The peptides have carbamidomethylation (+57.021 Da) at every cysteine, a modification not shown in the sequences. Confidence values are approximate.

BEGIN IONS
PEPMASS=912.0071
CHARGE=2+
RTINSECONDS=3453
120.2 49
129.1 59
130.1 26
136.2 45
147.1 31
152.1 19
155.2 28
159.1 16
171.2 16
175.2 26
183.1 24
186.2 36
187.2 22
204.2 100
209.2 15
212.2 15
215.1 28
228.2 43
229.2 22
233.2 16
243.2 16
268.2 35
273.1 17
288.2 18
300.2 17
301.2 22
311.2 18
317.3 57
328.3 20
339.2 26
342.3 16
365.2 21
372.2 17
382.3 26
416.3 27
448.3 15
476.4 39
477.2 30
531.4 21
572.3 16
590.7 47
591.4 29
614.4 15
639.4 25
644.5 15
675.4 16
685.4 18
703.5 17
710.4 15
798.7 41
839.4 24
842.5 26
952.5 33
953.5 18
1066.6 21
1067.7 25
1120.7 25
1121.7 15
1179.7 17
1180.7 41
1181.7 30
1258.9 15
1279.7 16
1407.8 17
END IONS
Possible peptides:
1. INPGLAHYAEIIDVLGK: confident
PTMs: none
Molecular formula: C84H135N21O24
Precursor error: +0.4 ppm
Intensity explained: 44%
Bonds covered: 10 of 16
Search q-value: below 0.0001
Taxon: Escherichia coli
Order not shown by the fragments: I1-N2, P3-G4, L5-H7, Y8-E10
Annotation: y1 = 147.1, y2 = 204.2, y3 = 317.3, y4 = 416.3, y5 = 531.4, y6 = 644.5, y10 = 1120.7, y15++ = 798.7, b2 = 228.2, b4 = 382.3, b7 = 703.5, b10 = 1066.6, b11 = 1179.7, b11++ = 590.7, b13 = 1407.8, y1-H2O = 129.1, y2-H2O = 186.2, y3-NH3 = 300.2, b4-NH3 = 365.2, b7-H2O = 685.4, a7 = 675.4, immonium Y = 136.2, y10 isotope = 1121.7

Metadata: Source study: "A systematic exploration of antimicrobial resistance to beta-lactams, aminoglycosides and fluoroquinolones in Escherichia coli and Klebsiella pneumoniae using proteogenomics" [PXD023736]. The sample was sourced from Escherichia coli. Recorded for this sample: material: cell pellet; medium: Mueller-Hinton II broth; time: overnight culture. The digest was prepared with trypsin. The peptide ions were fragmented by HCD; the mass spectrometer was Orbitrap Fusion Lumos. MS2 resolution: low (0.5 m/z tolerance).